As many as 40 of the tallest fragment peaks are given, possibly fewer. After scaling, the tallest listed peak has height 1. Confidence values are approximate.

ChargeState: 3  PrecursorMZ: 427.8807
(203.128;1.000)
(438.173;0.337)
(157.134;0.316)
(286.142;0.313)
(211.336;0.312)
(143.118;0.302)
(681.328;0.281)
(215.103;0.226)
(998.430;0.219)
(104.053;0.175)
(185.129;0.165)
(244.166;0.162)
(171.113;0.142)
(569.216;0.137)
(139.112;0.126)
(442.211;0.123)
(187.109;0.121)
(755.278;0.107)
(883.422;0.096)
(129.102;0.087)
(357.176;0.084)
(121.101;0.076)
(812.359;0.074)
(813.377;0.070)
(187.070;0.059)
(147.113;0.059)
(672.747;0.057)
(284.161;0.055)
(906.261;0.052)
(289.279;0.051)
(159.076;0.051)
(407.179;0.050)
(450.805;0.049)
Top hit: IAVDAMGGDHAPK
Match confidence: near certain, 99%
Chemical formula: C54H88N16O18S
Calculated mass: 1280.6183 Da
Matched intensity: 39%
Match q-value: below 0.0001
From protein: Phosphate acyltransferase (plsX, P71018)
Protein positions: 3-15
Protein's organism: Bacillus subtilis
Observed mass: 1280.620 Da
Order not shown by the fragments: I1-A2, G7-A11
Ion assignments:
(203.128;1.000) [?]
(438.173;0.337) [?]
(157.134;0.316) [a2]
(286.142;0.313) [internal AVD]
(211.336;0.312) [?]
(143.118;0.302) [?]
(681.328;0.281) [y7]
(215.103;0.226) [?]
(998.430;0.219) [y10]
(104.053;0.175) [imm(M)]
(185.129;0.165) [b2]
(244.166;0.162) [y2]
(171.113;0.142) [?]
(569.216;0.137) [?]
(139.112;0.126) [?]
(442.211;0.123) [y9^2+]
(187.109;0.121) [?]
(755.278;0.107) [?]
(883.422;0.096) [y9]
(129.102;0.087) [y1-18]
(357.176;0.084) [internal AVDA]
(121.101;0.076) [?]
(812.359;0.074) [y8]
(813.377;0.070) [?]
(187.070;0.059) [?]
(147.113;0.059) [y1]
(672.747;0.057) [?]
(284.161;0.055) [?]
(906.261;0.052) [?]
(289.279;0.051) [?]
(159.076;0.051) [?]
(407.179;0.050) [?]
(450.805;0.049) [?]

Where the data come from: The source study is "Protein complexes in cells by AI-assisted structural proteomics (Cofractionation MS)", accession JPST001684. Sample organism: Bacillus subtilis subsp. subtilis str. 168. Sample details: strain: 168. Digestion protease: trypsin. Spectra were acquired on Q Exactive.